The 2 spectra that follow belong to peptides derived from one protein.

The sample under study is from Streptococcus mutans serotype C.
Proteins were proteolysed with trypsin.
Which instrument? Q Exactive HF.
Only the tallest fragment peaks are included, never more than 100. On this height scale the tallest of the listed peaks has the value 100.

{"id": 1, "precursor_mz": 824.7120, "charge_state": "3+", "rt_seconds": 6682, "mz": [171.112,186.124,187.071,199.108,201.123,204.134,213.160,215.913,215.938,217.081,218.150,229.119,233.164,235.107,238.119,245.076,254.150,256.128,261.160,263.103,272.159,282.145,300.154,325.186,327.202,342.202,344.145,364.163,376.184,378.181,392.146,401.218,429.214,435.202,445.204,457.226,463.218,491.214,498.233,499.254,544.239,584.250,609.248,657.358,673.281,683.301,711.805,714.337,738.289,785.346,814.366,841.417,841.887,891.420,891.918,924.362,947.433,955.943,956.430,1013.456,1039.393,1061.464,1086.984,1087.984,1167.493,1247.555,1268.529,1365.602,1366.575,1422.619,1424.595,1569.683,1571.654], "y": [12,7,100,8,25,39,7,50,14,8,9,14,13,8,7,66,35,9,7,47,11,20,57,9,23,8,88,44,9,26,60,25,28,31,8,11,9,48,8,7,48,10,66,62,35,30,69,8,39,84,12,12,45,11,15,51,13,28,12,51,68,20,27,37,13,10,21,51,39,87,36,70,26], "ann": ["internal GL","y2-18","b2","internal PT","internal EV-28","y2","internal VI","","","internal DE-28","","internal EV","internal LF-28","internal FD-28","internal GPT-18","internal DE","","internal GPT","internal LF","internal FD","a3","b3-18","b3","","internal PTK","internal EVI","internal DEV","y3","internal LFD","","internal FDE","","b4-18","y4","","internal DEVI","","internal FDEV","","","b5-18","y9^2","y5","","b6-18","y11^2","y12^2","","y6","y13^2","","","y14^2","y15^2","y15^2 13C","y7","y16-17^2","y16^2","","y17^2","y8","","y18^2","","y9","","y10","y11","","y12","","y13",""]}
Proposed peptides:
- EGLFDEVIFGPTKDWEC[Propionamide]AC[Carbamidomethyl]GK [90%]

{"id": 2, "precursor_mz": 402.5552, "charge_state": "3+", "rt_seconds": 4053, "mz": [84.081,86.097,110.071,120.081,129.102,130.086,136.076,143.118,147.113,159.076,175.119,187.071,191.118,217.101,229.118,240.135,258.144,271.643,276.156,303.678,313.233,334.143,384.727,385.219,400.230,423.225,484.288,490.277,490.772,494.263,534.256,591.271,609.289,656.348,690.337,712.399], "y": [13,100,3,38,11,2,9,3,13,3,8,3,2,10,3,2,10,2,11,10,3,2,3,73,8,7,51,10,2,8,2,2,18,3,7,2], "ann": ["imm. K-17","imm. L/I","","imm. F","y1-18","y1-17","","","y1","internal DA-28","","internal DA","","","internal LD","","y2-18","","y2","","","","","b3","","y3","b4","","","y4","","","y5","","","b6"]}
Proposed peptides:
- RLDVLDAFQ[Deamidated]K [99%]

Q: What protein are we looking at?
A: DNA-directed RNA polymerase subunit beta' (rpoC, Q8DS47).

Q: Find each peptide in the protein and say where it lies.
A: EGLFDEVIFGPTKDWECACGK (44-64), RLDVLDAFQK (210-219).

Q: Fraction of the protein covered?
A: Of 1209 residues, they cover 31 (3%).